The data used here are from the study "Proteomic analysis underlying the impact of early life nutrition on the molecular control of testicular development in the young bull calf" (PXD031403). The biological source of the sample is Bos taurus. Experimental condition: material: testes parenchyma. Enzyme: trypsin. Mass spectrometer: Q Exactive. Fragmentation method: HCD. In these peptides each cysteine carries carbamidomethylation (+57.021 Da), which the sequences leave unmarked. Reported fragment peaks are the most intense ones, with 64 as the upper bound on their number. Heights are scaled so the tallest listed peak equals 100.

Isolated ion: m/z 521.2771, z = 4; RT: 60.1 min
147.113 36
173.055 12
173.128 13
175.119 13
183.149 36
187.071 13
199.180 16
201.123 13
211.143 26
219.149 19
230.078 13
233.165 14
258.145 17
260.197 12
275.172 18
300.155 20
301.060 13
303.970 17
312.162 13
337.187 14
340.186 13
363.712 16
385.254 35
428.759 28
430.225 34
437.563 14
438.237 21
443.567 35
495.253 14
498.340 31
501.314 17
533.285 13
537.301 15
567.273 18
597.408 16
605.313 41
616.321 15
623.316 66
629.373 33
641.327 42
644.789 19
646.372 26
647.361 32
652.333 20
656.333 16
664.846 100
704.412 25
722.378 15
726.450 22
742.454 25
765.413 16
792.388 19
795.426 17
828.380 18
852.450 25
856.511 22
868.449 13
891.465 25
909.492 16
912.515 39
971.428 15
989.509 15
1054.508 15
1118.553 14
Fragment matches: 147.113 y1 +K | 275.172 y2 +Q | 438.237 y3 +Y | 537.301 y4 +V | 652.333 y5 +D | 765.413 y6 +I | 852.450 y7 +S | 989.509 y8 +H | 495.253 y8^2 | 1118.553 y9 +E | 616.321 y10^2 +L | 664.846 y11^2 +P | 443.567 y11^3 | 623.316 y16^3 | 641.327 b6 | 258.145 y2-NH3 | 656.333 y11-NH3^2 | 312.162 b6-H2O^2 | 340.186 internal PLE
Assignment: LTHSTTLPLEHSIDVYQK (very strong)
Precursor mass error: -0.0 ppm; Matched intensity: 36%; Bond coverage: 13 of 17; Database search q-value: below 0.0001; From protein: Transketolase-like protein 1 (TKTL1, Q2NL26); Location: 158-175; Neutral mass: 2081.079 Da; Order not shown by the fragments: L1-T2, H3-T6